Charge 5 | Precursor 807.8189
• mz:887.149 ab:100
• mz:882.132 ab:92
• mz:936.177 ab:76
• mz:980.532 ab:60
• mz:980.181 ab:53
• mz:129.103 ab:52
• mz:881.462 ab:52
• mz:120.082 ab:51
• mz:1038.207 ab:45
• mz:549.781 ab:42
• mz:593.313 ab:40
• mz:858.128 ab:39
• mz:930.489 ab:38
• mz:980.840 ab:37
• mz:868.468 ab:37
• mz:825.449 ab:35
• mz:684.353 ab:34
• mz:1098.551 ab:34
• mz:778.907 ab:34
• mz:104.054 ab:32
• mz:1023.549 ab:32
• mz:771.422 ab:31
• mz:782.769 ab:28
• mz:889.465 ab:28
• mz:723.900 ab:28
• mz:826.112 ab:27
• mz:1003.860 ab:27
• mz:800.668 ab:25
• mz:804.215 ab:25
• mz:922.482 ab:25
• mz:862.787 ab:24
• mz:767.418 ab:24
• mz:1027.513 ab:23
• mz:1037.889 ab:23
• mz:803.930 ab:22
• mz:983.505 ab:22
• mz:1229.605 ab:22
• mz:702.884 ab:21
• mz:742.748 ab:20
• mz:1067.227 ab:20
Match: VGGDLELTGGQAMFGQEAQNGIKMAFDQINAKGGVLGGKK (confidence 60%); or other (confidence 40%)
Observed mass: 4034.058 Da
Fragment annotation: 825.449 -> y24+++; 887.149 -> y26+++; 936.177 -> y27+++; 684.353 -> b7; 1027.513 -> b11; 1098.551 -> b12; 1229.605 -> b13; 129.103 -> a2; 804.215 -> parent-H2O^5; 104.054 -> imm(M); 120.082 -> imm(F)

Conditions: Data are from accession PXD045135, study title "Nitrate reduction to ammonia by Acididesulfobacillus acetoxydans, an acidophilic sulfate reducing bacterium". Sample organism: Acididesulfobacillus acetoxydans. Recorded for this sample: strain: DSM 29876; material: cells; medium: anoxic basal medium with glycerol and yeast extract; time: mid-exponential phase; treatment: sulfate as electron acceptor (20 mM sulfate). The digest was prepared with trypsin. Spectra were acquired by HCD fragmentation; the instrument was Orbitrap Exploris 480.